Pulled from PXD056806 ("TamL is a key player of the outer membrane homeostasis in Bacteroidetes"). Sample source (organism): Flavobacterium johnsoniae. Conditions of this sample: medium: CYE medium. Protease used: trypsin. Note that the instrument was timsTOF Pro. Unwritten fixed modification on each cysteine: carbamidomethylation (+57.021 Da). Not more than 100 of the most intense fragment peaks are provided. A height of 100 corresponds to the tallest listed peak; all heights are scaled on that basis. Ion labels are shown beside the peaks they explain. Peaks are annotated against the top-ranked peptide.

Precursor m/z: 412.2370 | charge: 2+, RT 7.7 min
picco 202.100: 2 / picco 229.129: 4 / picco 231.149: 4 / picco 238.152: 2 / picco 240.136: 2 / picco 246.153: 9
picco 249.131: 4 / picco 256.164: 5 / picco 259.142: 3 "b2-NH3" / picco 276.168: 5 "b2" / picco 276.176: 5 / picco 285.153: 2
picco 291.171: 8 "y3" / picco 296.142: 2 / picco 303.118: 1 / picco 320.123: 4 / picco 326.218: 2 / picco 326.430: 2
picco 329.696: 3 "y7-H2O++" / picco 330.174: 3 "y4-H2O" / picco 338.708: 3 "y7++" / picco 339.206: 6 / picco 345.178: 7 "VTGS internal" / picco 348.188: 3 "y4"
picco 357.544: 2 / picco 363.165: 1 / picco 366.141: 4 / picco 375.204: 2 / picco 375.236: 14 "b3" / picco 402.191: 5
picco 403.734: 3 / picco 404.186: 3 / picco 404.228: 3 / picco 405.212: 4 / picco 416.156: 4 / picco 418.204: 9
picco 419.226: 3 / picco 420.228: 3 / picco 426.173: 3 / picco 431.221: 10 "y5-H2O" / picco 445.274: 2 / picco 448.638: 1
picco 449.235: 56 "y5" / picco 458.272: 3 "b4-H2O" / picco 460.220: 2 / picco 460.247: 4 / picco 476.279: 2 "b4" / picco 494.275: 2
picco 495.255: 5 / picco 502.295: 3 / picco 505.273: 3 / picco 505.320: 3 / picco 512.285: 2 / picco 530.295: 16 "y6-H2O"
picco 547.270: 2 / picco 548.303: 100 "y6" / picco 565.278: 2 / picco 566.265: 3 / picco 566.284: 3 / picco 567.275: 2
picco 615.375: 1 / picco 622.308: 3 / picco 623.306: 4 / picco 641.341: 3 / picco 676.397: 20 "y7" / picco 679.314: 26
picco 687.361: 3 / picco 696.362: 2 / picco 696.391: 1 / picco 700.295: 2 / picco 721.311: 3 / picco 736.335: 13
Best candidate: FKVTGSGK
How sure: 99%
PTMs: none; Molecular formula: C37H62N10O11; Intensity explained: 56%; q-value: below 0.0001; Organism: Flavobacterium johnsoniae; Observed mass: 822.459 Da